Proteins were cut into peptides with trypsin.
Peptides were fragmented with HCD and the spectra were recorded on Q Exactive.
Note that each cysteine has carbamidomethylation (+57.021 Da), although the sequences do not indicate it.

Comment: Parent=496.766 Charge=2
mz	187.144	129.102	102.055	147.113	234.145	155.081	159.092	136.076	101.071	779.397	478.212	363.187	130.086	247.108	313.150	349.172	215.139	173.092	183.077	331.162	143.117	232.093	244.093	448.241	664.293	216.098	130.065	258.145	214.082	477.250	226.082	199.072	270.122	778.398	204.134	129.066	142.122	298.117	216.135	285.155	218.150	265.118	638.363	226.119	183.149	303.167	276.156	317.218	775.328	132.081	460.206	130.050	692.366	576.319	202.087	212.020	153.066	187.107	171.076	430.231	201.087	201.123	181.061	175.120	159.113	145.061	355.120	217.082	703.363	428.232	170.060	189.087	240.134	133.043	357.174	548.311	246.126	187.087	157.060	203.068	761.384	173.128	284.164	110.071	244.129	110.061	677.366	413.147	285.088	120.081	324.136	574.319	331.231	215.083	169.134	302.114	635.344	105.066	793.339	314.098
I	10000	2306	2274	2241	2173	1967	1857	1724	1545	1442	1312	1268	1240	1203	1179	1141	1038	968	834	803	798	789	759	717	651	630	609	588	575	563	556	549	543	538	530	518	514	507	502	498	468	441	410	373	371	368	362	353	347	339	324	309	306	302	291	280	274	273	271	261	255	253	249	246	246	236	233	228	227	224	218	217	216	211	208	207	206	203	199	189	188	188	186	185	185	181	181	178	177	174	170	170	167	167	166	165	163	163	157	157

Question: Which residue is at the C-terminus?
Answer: That is lysine (K).

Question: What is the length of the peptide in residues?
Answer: It contains 10 residues.

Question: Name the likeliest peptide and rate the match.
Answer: TLSGSVVDSK
P(correct): 0.99

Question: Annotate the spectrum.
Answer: a2 = 187.144 | y1-H2O = 129.102 | y1 = 147.113 | y2 = 234.145 | y1-NH3 = 130.086 | y3 = 349.172 | b2 = 215.139 | y3-H2O = 331.162 | internal SGS = 232.093 | y4 = 448.241 | internal LSG = 258.145 | internal SGS-H2O = 214.082 | y8 = 778.398 | y2-H2O = 216.135 | internal GSV-H2O = 226.119 | y4-H2O = 430.231 | internal LSG-H2O = 240.134 | b3-H2O = 284.164 | internal GSV = 244.129

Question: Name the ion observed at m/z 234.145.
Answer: m/z: 234.145 | Ion: y2 | Description: the last 2 residues (SK), charge 1+

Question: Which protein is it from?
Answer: Neuroligin (Nlg2, Q6NR70), residues 1044 to 1053.